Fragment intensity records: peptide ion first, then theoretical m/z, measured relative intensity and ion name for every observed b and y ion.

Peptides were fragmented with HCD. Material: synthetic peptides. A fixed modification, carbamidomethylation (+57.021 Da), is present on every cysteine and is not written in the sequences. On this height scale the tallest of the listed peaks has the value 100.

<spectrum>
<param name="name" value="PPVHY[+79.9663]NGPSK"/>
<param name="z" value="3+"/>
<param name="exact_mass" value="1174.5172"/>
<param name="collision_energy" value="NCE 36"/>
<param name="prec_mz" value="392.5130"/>
<mzs>147.1128 234.1448 294.1812 331.1976 388.2191 394.6600 423.1707 431.2401 441.6789 502.2620 745.2916 845.3342 882.3506</mzs>
<intensities>60 35 15 48 38 11 38 48 100 37 61 27 40</intensities>
<assignment>"y1" "y2" "b3" "y3" "y4" "b6^2+" "b7^2+" "b4" "y7^2+" "y5" "y6" "b7" "y7"</assignment>
</spectrum>

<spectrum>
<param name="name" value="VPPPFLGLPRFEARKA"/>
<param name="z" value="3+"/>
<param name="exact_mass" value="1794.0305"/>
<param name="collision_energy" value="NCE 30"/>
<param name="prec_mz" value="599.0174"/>
<mzs>197.1284 294.1812 445.2881 572.8329 629.3749 702.9092 751.4355 799.9619 848.4883</mzs>
<intensities>15 1 3 3 3 3 28 100 5</intensities>
<assignment>"b2" "b3" "y4" "y10^2+" "y11^2+" "y12^2+" "y13^2+" "y14^2+" "y15^2+"</assignment>
</spectrum>

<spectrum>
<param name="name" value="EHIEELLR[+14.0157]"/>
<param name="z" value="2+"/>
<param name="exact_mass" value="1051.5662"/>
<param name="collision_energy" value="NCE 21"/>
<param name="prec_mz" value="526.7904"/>
<mzs>189.1346 267.1088 302.2187 380.1928 415.3027 462.2691 544.3453 638.2780 673.3879 751.3621 786.4720 864.4462</mzs>
<intensities>10 67 8 33 11 32 21 3 71 3 100 4</intensities>
<assignment>"y1" "b2" "y2" "b3" "y3" "y7^2+" "y4" "b5" "y5" "b6" "y6" "b7"</assignment>
</spectrum>

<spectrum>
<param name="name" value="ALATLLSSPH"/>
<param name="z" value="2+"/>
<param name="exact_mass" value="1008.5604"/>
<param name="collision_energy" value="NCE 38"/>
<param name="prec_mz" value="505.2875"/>
<mzs>156.0768 185.1284 253.1295 256.1656 340.1616 357.2133 427.1936 540.2776 653.3617 754.4094 825.4465</mzs>
<intensities>43 58 100 11 14 6 26 24 9 6 6</intensities>
<assignment>"y1" "b2" "y2" "b3" "y3" "b4" "y4" "y5" "y6" "y7" "y8"</assignment>
</spectrum>

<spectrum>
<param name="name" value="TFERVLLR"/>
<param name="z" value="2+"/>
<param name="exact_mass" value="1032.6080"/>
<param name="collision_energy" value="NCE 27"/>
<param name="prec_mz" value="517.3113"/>
<mzs>175.1190 249.1234 288.2030 328.7319 401.2871 500.3555 534.2671 633.3355 746.4196 859.5036</mzs>
<intensities>100 17 12 51 8 10 6 10 23 62</intensities>
<assignment>"y1" "b2" "y2" "y5^2+" "y3" "y4" "b4" "b5" "b6" "b7"</assignment>
</spectrum>

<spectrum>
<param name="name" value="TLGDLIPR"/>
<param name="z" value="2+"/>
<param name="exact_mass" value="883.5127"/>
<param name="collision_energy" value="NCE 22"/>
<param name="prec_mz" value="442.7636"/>
<mzs>215.1390 272.1717 385.2558 387.1874 392.2398 498.3398 500.2715 613.3668 670.3882 783.4723</mzs>
<intensities>33 8 6 3 4 9 2 6 100 2</intensities>
<assignment>"b2" "y2" "y3" "b4" "y7^2+" "y4" "b5" "y5" "y6" "y7"</assignment>
</spectrum>

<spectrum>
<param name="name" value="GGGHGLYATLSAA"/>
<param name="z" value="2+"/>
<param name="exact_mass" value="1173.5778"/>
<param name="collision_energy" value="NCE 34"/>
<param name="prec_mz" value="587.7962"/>
<mzs>161.0921 248.1241 309.1306 357.1719 361.2082 366.1520 407.6957 464.2378 479.2361 507.7538 533.2930 642.2994 713.3365 814.3842 927.4683 1014.5003</mzs>
<intensities>100 38 22 9 3 28 27 4 67 12 2 60 98 97 23 13</intensities>
<assignment>"y2" "y3" "b4" "b8^2+" "y4" "b5" "b9^2+" "b10^2+" "b6" "b11^2+" "y6" "b7" "b8" "b9" "b10" "b11"</assignment>
</spectrum>

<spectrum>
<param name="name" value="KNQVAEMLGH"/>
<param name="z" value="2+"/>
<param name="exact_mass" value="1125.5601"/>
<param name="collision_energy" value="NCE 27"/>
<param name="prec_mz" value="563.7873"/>
<mzs>156.0768 213.0982 243.1452 326.1823 371.2037 457.2228 470.2722 486.2526 499.7398 541.3093 586.2654 657.3025 670.3519 756.3709 801.3923 884.4294 914.4764 971.4979 998.4724</mzs>
<intensities>100 56 9 18 7 16 9 2 3 6 11 34 7 20 9 12 14 20 32</intensities>
<assignment>"y1" "y2" "b2" "y3" "b3" "y4" "b4" "b9^2+" "y9^2+" "b5" "y5" "y6" "b6" "y7" "b7" "y8" "b8" "b9" "y9"</assignment>
</spectrum>

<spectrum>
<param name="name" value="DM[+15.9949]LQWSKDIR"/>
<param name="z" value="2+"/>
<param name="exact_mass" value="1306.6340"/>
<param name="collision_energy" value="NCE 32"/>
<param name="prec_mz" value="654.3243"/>
<mzs>175.1190 263.0696 288.2030 376.1537 402.7218 403.2299 466.7511 504.2122 523.2931 531.3250 596.8108 618.3569 690.2916 804.4363 905.4186 932.4948 1020.4455 1045.5789</mzs>
<intensities>10 40 100 11 1 6 3 6 8 4 5 21 3 35 1 17 12 10</intensities>
<assignment>"y1" "b2" "y2" "b3" "y6^2+" "y3" "y7^2+" "b4" "y8^2+" "y4" "y9^2+" "y5" "b5" "y6" "b7" "y7" "b8" "y8"</assignment>
</spectrum>

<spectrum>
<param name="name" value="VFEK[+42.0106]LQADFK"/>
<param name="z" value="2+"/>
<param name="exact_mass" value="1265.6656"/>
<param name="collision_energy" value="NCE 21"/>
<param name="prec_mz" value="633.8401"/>
<mzs>147.1128 247.1441 294.1812 376.1867 409.2082 446.2504 480.2453 510.7717 546.2922 584.3058 608.3038 659.3763 721.3879 787.4349 858.4720 891.4935 973.4989 1020.5360 1120.5674 1167.6045</mzs>
<intensities>12 62 35 15 19 2 36 64 32 73 51 29 53 18 12 40 20 100 11 9</intensities>
<assignment>"y1" "b2" "y2" "b3" "y3" "y7^2+" "y4" "y8^2+" "b4" "y9^2+" "y5" "b5" "y6" "b6" "b7" "y7" "b8" "y8" "b9" "y9"</assignment>
</spectrum>

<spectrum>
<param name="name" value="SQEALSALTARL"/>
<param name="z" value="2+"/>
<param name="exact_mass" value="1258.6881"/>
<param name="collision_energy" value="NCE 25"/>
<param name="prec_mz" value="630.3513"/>
<mzs>216.0979 288.2030 345.1405 359.2401 416.1776 460.2878 522.8060 529.2617 564.8040 573.3719 586.8353 616.2937 644.4090 687.3308 731.4410 800.4149 844.5251 901.4625 915.5622 1044.6047</mzs>
<intensities>79 7 38 13 45 34 2 29 20 32 3 10 37 7 100 7 45 3 37 56</intensities>
<assignment>"b2" "y2" "b3" "y3" "b4" "y4" "y10^2+" "b5" "b11^2+" "y5" "y11^2+" "b6" "y6" "b7" "y7" "b8" "y8" "b9" "y9" "y10"</assignment>
</spectrum>